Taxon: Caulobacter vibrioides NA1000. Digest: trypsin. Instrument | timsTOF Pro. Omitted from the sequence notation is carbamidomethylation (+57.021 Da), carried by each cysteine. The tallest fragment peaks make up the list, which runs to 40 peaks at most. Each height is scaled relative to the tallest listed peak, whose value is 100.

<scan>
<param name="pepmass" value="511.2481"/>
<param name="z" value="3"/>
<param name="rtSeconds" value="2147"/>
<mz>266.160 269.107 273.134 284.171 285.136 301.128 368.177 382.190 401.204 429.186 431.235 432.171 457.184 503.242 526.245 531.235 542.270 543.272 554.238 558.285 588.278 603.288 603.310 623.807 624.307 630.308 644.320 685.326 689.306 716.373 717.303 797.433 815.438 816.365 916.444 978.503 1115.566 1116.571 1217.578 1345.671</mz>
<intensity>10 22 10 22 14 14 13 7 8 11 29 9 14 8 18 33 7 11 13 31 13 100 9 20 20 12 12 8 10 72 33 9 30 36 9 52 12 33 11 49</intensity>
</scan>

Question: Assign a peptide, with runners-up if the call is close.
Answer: DAVMHYVLGDFHK (very high, 99%)

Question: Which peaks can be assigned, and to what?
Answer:
603.288	y5
716.373	y6
978.503	y8
1345.671	y11
816.365	b7
717.303	b6
531.235	internal VMHY
558.285	y9++
815.438	y7
431.235	y3
269.107	internal MH
284.171	y2
624.307	y10++ isotope
623.807	y10++
526.245	a5
301.128	internal HY
457.184	internal GDFH
285.136	internal FH
554.238	b5
368.177	internal VMH
1115.566	y9
689.306	a6
266.160	y2-H2O
273.134	internal HY-CO
432.171	internal MHY
797.433	y7-H2O

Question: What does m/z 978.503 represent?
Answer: Ion y8 is the peak at m/z 978.503: the last 8 residues (YVLGDFHK), charge 1+.

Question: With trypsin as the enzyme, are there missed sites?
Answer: None present.

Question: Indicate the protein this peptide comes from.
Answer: Peptidyl-tRNA hydrolase (pth, B8GZU8), residues 143 to 155.

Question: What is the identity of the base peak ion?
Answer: It is y5 at m/z 603.288: the last 5 residues (GDFHK), charge 1+.